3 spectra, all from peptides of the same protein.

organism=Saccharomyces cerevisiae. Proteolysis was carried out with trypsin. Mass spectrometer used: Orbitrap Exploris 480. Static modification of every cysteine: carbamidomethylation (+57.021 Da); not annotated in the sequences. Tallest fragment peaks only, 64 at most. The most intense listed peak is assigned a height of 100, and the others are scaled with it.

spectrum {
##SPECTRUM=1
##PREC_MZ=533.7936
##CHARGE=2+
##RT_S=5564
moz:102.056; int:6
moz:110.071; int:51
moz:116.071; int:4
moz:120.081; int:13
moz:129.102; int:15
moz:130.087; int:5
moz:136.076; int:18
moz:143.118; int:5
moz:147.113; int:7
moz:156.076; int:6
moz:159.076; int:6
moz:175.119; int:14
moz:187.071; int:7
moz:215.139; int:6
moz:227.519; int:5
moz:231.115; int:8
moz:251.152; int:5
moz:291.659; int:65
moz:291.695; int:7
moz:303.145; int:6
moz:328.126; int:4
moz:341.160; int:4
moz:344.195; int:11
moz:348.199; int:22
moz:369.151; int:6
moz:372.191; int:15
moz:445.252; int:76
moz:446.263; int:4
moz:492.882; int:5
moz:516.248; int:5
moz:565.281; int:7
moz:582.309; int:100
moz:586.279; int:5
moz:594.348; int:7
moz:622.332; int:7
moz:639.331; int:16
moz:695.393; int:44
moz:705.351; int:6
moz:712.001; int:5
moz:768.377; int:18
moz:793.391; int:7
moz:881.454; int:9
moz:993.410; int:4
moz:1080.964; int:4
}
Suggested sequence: [Gln->pyro-Glu]-QFILHGNVR, 0.99
Marked peaks: 582.309 = y5, 445.252 = y4, 291.659 = y5++, 110.071 = immonium H, 695.393 = y6, 348.199 = y6++, 372.191 = b3, 175.119 = y1, 120.081 = immonium F, 344.195 = a3, 231.115 = a2, 565.281 = y5-NH3, 793.391 = b7, 622.332 = b5, 251.152 = internal LH

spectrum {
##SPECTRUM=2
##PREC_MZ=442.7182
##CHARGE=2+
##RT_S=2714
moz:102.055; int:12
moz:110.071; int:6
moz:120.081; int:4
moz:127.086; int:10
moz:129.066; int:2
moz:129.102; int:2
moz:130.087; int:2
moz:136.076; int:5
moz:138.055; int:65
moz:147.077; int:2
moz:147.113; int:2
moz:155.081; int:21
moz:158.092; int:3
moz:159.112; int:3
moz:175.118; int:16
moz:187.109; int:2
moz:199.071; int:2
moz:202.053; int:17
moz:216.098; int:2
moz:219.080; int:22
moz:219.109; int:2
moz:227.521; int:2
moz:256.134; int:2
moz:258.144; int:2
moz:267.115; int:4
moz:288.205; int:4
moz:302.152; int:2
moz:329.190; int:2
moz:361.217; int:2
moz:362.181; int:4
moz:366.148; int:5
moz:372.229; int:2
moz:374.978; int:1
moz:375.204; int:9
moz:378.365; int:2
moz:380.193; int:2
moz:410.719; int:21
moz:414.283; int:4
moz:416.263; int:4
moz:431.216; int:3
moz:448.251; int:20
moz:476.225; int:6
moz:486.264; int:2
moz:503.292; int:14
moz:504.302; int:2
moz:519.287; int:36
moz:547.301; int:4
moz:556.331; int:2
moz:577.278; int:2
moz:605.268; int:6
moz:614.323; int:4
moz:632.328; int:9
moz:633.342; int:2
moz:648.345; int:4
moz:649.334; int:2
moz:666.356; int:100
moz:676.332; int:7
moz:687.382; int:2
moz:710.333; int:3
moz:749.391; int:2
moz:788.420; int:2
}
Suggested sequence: AM[Oxidation]FASSVR, 0.99
Marked peaks: 666.356 = y6, 519.287 = y5, 219.080 = b2, 410.719 = parent-CH4SO++, 155.081 = b2-CH4SO, 448.251 = y4, 175.118 = y1, 366.148 = b3, 120.081 = immonium F, 648.345 = y6-H2O, 158.092 = y1-NH3, 159.112 = internal SV-CO, 649.334 = y6-NH3, 361.217 = y3, 187.109 = internal SV, 749.391 = y7-CH4SO, 302.152 = b3-CH4SO

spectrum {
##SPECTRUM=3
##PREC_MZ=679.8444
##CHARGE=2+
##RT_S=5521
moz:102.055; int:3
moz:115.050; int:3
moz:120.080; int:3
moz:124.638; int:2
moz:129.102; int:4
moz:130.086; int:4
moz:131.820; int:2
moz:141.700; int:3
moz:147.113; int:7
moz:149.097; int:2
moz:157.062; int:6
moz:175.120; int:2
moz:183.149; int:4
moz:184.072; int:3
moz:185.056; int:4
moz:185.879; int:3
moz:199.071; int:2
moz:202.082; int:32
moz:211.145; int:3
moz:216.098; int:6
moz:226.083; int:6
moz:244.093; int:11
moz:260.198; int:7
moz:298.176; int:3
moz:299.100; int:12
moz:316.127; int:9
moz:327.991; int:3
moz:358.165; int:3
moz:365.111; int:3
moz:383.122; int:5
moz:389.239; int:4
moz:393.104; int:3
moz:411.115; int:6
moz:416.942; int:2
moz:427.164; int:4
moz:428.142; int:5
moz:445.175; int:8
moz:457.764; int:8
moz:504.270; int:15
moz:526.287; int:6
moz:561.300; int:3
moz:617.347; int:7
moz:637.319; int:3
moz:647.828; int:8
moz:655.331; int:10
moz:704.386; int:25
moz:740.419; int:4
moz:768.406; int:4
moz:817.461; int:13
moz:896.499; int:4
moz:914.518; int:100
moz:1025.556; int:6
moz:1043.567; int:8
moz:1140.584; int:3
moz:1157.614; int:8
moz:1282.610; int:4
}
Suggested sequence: SNNEPLSIDELK, 0.99
Marked peaks: 914.518 = y8, 202.082 = b2, 704.386 = y6, 504.270 = y4, 817.461 = y7, 299.100 = b3-NH3, 244.093 = internal NE, 655.331 = internal PLSIDE, 316.127 = b3, 1157.614 = y10, 457.764 = y8++, 445.175 = b4, 1043.567 = y9, 617.347 = y5, 147.113 = y1, 260.198 = y2, 1025.556 = y9-H2O, 526.287 = internal PLSID, 216.098 = internal NE-CO, 226.083 = internal NE-H2O, 428.142 = b4-NH3, 185.056 = b2-NH3, 389.239 = y3, 130.086 = y1-NH3, 183.149 = internal PL-CO, 896.499 = y8-H2O, 427.164 = b4-H2O, 129.102 = y1-H2O, 1140.584 = y10-NH3, 211.145 = internal PL, 298.176 = internal PLS, 102.055 = immonium E, 184.072 = b2-H2O, 358.165 = internal IDE

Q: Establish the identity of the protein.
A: Small ribosomal subunit protein uS4m (NAM9, P27929).

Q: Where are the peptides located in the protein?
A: AMFASSVR (112-119), QFILHGNVR (123-131), SNNEPLSIDELK (258-269).

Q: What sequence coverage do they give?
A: The covered part amounts to 29 of 486 residues (6%).